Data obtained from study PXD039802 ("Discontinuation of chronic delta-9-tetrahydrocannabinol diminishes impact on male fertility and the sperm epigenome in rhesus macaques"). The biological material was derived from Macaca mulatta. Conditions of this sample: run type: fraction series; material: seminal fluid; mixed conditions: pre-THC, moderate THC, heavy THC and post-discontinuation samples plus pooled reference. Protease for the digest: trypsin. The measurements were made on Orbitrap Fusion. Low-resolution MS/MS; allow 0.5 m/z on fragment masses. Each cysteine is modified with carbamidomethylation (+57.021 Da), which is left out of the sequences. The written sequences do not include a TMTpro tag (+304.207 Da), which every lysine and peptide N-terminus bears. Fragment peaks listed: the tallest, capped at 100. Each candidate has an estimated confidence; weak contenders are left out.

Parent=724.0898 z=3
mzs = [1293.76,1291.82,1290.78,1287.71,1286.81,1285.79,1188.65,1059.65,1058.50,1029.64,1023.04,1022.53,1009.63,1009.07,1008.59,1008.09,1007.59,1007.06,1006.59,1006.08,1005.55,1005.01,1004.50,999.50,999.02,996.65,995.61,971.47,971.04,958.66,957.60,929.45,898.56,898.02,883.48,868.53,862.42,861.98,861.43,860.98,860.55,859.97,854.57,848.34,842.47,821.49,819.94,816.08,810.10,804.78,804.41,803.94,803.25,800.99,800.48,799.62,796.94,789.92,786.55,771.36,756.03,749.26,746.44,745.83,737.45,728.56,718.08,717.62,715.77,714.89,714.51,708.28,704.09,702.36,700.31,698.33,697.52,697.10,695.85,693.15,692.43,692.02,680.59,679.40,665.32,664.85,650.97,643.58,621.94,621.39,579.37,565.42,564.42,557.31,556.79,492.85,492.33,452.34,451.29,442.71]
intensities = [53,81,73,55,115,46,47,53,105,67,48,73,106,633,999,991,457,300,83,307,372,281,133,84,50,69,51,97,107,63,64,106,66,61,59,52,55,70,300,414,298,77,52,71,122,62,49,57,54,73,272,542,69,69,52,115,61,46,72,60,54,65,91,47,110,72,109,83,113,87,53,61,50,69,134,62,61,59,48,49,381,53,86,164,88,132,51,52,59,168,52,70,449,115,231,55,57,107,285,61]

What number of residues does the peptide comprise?
Its length is 10 residues.

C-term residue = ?
Lysine, symbol K.

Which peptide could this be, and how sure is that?
FKVEESYDLK
Confidence: secure, 99%
Other possibilities: none in contention

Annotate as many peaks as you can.
451.29 y1; 556.79 b4^2; 564.42 y2; 565.42 y2+i; 621.39 b5^2; 664.85 b6^2; 679.40 y3; 680.59 y3+i; 718.08 prec-H2O^3; 737.45 b7-H2O^2; 746.44 b7^2; 803.94 b8^2; 842.47 y4; 859.97 y9^2; 929.45 y5; 1058.50 y6; 1059.65 y6+i

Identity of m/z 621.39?
Assignment for m/z 621.39: b5^2, i.e. the first 5 residues (FKVEE), charge 2+.

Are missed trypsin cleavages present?
1 found, after K2.

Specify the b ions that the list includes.
b4, b5, b6, b7 and b8.